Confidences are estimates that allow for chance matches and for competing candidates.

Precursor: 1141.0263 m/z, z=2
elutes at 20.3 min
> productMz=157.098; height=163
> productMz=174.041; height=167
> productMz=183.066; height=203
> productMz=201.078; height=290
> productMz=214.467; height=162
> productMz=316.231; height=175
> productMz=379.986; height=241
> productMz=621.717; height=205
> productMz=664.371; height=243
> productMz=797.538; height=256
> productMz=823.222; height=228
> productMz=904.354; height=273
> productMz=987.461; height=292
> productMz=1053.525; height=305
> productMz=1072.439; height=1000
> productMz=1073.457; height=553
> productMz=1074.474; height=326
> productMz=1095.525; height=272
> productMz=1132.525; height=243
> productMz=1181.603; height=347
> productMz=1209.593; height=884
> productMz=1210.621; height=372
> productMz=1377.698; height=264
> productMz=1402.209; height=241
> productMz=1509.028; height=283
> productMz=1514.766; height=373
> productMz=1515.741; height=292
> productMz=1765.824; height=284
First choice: SPPVC(cam)AGRVEGVPAHC(cam)HC(cam)YK (confidence 0.60) / none of these (confidence 0.40)
Fragment ions: {"1072.439": "y8", "1209.593": "b12", "1514.766": "b15", "1181.603": "a12", "1053.525": "b10", "904.354": "y6", "1377.698": "b14", "1132.525": "precursor-NH3(2+)", "157.098": "a2"}

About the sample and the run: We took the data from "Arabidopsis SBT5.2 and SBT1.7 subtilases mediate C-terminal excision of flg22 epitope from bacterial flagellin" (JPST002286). The sample: organism: Arabidopsis thaliana; strain: Columbia; material: submerged culture medium; genotype: wild type; medium: B5 liquid medium with 1% sucrose; extract: Lys-C/trypsin digest. The sample was digested using trypsin. These are HCD spectra acquired on Q Exactive.